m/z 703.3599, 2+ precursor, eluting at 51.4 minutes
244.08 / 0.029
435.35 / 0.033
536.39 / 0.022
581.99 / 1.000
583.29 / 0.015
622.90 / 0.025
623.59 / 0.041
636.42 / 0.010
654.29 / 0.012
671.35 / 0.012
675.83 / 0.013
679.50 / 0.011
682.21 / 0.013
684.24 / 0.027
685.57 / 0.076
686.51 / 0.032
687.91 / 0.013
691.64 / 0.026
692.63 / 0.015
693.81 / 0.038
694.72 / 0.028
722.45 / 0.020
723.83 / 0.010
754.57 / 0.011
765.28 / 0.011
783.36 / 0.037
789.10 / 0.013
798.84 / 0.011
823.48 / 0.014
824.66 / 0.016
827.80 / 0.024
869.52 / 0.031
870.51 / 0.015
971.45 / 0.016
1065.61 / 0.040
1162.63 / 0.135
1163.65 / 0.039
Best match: DQPPVFVSTPYR (confidence 0.99)
Mods: none
Calculated mass: 1404.7038 Da
Mass error: +1.1 ppm
Share of listed intensity explained: 75%
Cleavages seen: 7 of 11
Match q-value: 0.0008
Residues the ladder does not order: D1-Q2, P4-V5, P10-R12
Matched peaks: y3 435.35, y4 536.39, y5 623.59, y6 722.45, y7 869.52, y9 1065.61, y10 1162.63, y10++ 581.99, b2 244.08, b6 684.24, b7 783.36, y10 isotope 1163.65

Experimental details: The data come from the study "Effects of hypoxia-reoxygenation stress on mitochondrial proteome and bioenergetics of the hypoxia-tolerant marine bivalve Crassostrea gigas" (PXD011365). Source species: Magallana gigas. The sample: material: gill mitochondria. The protease used was trypsin. Fragmentation used: CID. Expect fragment mass errors of up to 0.5 m/z.